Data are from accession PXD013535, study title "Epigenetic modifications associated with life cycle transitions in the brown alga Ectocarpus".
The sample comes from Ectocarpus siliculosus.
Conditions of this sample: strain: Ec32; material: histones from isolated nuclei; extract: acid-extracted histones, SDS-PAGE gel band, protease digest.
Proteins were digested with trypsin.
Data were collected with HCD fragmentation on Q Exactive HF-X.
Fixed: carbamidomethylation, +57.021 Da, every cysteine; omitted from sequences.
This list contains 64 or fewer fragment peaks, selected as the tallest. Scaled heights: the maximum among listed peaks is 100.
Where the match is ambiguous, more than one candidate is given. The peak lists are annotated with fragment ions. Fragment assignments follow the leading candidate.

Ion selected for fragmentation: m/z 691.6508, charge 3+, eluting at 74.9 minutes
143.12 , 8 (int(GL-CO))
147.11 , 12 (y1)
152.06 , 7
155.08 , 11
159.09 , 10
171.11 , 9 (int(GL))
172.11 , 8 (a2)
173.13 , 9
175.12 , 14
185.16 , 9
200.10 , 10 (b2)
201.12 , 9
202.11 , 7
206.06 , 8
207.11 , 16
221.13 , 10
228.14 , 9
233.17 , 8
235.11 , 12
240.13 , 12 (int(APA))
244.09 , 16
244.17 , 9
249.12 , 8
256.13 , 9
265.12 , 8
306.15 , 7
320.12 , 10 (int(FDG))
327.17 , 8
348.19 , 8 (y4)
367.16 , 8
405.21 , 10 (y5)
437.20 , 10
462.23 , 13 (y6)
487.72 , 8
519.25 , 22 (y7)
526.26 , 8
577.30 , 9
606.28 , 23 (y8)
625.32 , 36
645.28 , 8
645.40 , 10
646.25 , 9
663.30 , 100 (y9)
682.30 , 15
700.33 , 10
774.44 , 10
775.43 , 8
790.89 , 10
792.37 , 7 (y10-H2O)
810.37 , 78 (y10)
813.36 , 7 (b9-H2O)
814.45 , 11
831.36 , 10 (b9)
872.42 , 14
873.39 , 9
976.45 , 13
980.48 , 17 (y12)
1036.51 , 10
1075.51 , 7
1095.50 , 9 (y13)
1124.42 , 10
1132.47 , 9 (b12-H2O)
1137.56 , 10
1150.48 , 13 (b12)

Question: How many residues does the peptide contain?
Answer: Number of residues: 23.

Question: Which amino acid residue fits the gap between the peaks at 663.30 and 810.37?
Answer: The residue mass of phenylalanine (F) is 147.07, which matches the gap of 147.07.

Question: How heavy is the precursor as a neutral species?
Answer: That works out to 2071.931 Da: (m/z − 1.00728) × 3.

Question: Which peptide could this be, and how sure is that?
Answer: QAPAAASSM[Oxidation]FDGLFGSGGGGGSK, highly likely, 95%

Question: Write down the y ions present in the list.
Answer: y1, y4, y5, y6, y7, y8, y9, y10, y12 and y13.

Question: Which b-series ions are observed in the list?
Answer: b2, b9 and b12.

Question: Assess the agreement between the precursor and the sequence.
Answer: The error is +1.8 ppm, given a calculated m/z of 691.6496.

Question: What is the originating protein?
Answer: ZNF598/HEL2 PAH domain-containing protein (Esi_0638_0005, D7G5E7), residues 575 to 597.